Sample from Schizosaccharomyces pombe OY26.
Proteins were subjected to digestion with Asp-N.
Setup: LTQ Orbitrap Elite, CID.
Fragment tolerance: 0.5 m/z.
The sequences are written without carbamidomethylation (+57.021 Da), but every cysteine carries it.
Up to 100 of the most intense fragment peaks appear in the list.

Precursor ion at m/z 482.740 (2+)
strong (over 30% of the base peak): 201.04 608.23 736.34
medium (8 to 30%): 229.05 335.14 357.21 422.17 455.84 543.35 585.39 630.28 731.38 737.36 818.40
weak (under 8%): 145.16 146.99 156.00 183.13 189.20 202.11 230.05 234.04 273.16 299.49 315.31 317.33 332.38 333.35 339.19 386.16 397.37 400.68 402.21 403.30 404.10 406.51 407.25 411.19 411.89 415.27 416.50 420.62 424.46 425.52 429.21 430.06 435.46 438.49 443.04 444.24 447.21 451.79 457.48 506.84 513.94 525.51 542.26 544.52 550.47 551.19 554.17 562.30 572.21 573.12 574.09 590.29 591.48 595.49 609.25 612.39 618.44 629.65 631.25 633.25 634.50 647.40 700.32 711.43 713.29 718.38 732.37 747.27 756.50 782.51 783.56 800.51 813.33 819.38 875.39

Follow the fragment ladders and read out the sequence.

The neutral mass of the precursor (m/z 482.740, 2+) is 963.465 Da.

In the y series, reading runs from the C-terminus and begins at water plus a proton (19.018):
y? 146.99: +127.97 = a gap (could be K/Q, or A + G, in either order)
y? 234.04: +87.05 = S
y? 335.14: +101.10 = T
y? 422.17: +87.03 = S
y? 608.23: +186.06 = W
y? 736.34: +128.11 = K/Q
End of the y ladder to MH+: 228.13 = a gap (could be D + L/I, or E + V, or M + P, or N + N, in either order)

Series: b; read from: N-terminus; start: a proton (1.007):
b2 229.05: +228.04 = a gap (could be D + L/I, or E + V, or M + P, or N + N, in either order)
b3 357.21: +128.16 = K/Q
b4 543.35: +186.14 = W
b5 630.28: +86.93 = S
b6 731.38: +101.10 = T
b7 818.40: +87.02 = S
b8 875.39: +56.99 = G
Last b ion to MH+ minus water: 71.07 = A

Partial sequence: [228.04](K/Q)WSTSGA.

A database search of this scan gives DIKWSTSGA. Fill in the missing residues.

DI weighs 228.111, for the gap of 228.04.
The peptide's calculated mass is 963.466 Da.

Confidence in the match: high
Peak assignments: 146.99 (y2); 201.04 (a2); 229.05 (b2); 234.04 (y3); 335.14 (y4); 339.19 (b3-H2O); 357.21 (b3); 422.17 (y5); 543.35 (b4); 544.52 (b4 isotope); 590.29 (y6-H2O); 591.48 (y6-H2O isotope); 608.23 (y6); 609.25 (y6 isotope); 612.39 (b5-H2O); 630.28 (b5); 631.25 (b5 isotope); 713.29 (b6-H2O); 718.38 (y7-H2O); 731.38 (b6); 732.37 (b6 isotope); 736.34 (y7); 737.36 (y7 isotope); 818.40 (b7); 819.38 (b7 isotope); 875.39 (b8)